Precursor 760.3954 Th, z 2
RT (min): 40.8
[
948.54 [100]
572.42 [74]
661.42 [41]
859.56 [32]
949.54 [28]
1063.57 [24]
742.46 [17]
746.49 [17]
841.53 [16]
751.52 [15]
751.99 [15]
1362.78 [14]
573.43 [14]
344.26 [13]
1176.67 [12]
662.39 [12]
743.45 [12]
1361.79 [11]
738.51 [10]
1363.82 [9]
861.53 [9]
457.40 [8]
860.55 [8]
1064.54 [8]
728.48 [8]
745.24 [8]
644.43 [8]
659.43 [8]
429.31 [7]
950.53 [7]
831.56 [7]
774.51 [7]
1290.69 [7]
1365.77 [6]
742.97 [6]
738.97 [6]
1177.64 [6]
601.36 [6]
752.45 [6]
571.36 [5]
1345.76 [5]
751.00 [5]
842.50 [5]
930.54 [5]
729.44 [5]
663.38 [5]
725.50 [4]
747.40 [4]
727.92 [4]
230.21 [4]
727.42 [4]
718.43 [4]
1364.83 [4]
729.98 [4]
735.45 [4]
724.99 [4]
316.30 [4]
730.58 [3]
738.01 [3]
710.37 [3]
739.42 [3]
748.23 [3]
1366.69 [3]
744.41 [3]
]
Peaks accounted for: {"661.42": "y(7)", "774.51": "y(8)", "861.53": "y(9)", "948.54": "y(10)", "1063.57": "y(11)", "1176.67": "y(12)", "344.26": "b(1)", "457.40": "b(2)", "572.42": "b(3)", "659.43": "b(4)", "746.49": "b(5)", "859.56": "b(6)", "1345.76": "b(12)", "644.43": "y(7)-NH3", "930.54": "y(10)-H2O", "728.48": "b(5)-H2O", "841.53": "b(6)-H2O", "429.31": "a(2)", "718.43": "a(5)", "831.56": "a(6)", "751.52": "precursor-H2O 2+", "573.43": "b(3) isotope", "662.39": "y(7) isotope", "747.40": "b(5) isotope", "860.55": "b(6) isotope", "949.54": "y(10) isotope", "1064.54": "y(11) isotope", "1177.64": "y(12) isotope"}
First choice: (tmt)-NIDSSIPSGSTGR [0.99]
Chemical formula: C59[13C]4H107N18[15N]O24
Precursor mass error: -5.2 ppm
Matched intensity: 69%
Neutral mass: 1518.776 Da
Cleavage: one end was not made by the enzyme
Order taken from the database: P7-G12

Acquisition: The sample: organism: Mus musculus; material: cerebral cortex; time: adult; extract: N-glycopeptides (HILIC and multi-lectin enrichment, PNGase F deglycosylated); fraction: 8. The enzyme used for digestion was trypsin. Instrument and fragmentation method: Orbitrap Fusion Lumos, CID. Expect fragment mass errors of up to 0.5 m/z.